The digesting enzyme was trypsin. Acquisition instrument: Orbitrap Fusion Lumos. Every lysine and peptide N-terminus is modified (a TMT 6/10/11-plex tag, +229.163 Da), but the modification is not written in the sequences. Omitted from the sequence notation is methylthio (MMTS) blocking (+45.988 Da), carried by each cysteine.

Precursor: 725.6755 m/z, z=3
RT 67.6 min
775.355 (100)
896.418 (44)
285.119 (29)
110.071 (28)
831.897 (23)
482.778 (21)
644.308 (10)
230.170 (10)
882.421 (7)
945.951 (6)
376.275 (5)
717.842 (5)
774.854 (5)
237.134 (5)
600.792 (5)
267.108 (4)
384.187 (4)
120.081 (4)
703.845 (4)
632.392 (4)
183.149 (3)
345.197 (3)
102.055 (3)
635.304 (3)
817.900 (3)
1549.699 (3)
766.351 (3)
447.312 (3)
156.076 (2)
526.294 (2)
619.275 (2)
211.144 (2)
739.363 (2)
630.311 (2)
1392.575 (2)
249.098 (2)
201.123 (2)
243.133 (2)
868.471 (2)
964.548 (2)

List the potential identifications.
DKFDSCSFDLEVHE - 99%

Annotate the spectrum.
775.355 b9++, 896.418 b11++, 285.119 y2, 110.071 imm(H), 831.897 b10++, 482.778 b4++, 644.308 b7++, 230.170 intact tag, 945.951 b12++, 717.842 b8++, 237.134 int(VH), 600.792 b6++, 267.108 y2-H2O, 384.187 y3, 120.081 imm(F), 345.197 b1, 102.055 imm(E), 635.304 b7-H2O++, 1549.699 b9, 766.351 b9-H2O++, 526.294 b5++, 243.133 int(LE), 964.548 b4

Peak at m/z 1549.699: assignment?
m/z 1549.699 represents b9, namely the first 9 residues (DKFDSCSFD), charge 1+.

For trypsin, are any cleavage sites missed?
1 missed, following K2.

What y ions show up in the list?
y2 and y3.

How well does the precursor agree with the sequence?
The theoretical value, m/z 725.6761, yields a relative error of -0.9 ppm.